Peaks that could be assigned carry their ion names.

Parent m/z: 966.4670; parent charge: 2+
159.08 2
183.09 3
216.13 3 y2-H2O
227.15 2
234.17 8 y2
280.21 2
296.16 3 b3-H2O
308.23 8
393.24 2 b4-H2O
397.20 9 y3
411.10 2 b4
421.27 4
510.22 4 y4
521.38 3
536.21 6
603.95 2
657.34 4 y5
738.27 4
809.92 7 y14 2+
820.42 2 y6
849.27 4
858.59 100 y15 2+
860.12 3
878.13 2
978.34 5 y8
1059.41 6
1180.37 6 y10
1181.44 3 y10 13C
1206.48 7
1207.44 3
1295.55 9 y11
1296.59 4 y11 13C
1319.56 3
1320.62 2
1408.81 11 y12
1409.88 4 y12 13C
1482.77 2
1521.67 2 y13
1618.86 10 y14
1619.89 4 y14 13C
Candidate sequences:
1. N[+0.9840]TPPILDSDGTYFLYSK [probable]
Elemental formula: C89H130N18O30 | Monoisotopic mass: 1930.9200 Da | Error: -0.3 ppm | Share of listed intensity explained: 75% | Backbone bonds with an ion: 12 of 16 | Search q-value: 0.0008 | Stretches of unproven order: N1-T2, S8-D9, G10-T11, S16-K17

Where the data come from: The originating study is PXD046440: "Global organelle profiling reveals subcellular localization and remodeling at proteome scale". The study's record names Homo sapiens and Human coronavirus OC43. Sample details: strain: HEK293; material: cells. Proteolysis was carried out with trypsin. Instrument = Orbitrap Fusion Lumos; fragmentation = HCD. Fragment masses are of low resolution, good to about 0.5 m/z.